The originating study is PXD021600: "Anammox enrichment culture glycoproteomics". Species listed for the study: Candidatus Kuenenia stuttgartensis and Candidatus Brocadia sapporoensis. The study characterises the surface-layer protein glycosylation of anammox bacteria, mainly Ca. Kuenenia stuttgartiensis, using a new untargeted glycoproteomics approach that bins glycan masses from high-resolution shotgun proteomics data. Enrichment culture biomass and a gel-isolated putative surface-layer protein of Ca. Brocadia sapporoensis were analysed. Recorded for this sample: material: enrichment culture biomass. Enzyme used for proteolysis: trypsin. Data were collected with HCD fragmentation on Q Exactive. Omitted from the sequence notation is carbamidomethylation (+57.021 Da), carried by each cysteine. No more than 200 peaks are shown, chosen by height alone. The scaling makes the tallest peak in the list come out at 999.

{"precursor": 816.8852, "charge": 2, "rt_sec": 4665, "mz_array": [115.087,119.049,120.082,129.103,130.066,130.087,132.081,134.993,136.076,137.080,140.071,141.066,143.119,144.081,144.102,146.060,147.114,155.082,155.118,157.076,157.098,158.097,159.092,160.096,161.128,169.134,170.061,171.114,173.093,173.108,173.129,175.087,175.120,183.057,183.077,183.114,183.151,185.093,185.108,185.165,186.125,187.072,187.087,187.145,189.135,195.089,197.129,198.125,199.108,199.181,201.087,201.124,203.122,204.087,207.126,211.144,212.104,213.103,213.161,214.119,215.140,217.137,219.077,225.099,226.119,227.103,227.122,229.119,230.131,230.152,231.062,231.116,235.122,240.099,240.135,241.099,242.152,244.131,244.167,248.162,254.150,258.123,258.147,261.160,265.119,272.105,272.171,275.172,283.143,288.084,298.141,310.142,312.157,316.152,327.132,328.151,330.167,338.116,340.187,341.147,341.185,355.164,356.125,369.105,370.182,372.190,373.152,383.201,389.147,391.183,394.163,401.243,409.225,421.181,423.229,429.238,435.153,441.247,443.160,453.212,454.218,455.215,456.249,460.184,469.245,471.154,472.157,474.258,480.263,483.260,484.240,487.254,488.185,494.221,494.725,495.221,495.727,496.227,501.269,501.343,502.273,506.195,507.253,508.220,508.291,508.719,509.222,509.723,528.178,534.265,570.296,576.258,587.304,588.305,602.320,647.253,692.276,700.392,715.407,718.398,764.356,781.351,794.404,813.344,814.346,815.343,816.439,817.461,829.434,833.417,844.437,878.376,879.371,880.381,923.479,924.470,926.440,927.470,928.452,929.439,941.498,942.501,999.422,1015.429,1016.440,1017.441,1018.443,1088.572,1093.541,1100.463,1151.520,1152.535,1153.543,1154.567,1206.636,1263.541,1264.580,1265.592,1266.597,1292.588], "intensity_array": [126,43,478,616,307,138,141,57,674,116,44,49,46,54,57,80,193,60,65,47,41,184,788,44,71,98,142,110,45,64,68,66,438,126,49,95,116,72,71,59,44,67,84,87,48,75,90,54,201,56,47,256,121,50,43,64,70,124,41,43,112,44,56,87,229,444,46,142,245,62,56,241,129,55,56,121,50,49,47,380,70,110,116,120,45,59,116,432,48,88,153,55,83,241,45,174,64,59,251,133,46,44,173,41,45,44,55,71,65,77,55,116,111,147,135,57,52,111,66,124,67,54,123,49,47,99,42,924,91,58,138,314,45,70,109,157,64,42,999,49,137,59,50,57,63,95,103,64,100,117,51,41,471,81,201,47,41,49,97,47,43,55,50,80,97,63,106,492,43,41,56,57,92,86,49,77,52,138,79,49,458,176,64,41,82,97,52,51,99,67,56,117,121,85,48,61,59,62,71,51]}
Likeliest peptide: WADDGFPELTPE[+14.0157]NK, toss-up
Precursor neutral mass: 1631.756 Da
Assignments:
y1 147.11
y2 261.16
y4 501.27
y5 602.32
y6 715.41
y7 844.44
y8 941.50
y9 1088.57
b2 258.12
b3 373.15
b4 488.19
b6 692.28
y1-H2O 129.10
y1-NH3 130.09
y2-NH3 244.13
y4-H2O 483.26
y4-NH3 484.24
y8-H2O 923.48
y8-NH3 924.47
a2 230.13
a4 460.18
internal-DDG 288.08
internal-PEL 340.19
internal-PE[+14.0157]N 355.16
internal-DDGF 435.15
F immonium 120.08
W immonium 159.09
W immonium 13C 160.10
y4 13C 502.27
y8 13C 942.50